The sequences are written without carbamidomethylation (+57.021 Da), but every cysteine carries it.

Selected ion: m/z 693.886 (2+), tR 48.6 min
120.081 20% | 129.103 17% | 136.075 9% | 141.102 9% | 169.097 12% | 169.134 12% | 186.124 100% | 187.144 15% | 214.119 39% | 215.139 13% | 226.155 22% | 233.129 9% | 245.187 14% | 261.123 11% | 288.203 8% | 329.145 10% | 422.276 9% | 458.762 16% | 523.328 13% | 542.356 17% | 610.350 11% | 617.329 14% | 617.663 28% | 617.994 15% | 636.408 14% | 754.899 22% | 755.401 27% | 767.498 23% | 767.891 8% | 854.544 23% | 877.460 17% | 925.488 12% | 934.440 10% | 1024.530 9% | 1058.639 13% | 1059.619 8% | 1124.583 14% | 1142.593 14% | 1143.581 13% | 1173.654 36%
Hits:
* NVDGFSPKPVTLL (near certain, 99%)
Modifications: none
Formula: C64H103N15O19
Matched intensity: 59%
Protein match: CCA tRNA nucleotidyltransferase 1, mitochondrial (TRNT1, Q96Q11)
Residues: 284-296
Protein's organism: Homo sapiens
Fragment assignments:
186.124  a2
214.119  b2
1173.654  y11
767.498  y7
854.544  y8
226.155  internal PK
120.081  imm. F
542.356  y5
187.144  internal TL-28
636.408  internal PKPVTL
1124.583  b11-18
1142.593  b11
245.187  y2
523.328  internal PKPVT
1058.639  y10
215.139  internal TL
329.145  b3
422.276  internal PKPV
1024.530  b10-17

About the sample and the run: The sample material stems from Homo sapiens. The experiment used HCD for fragmentation.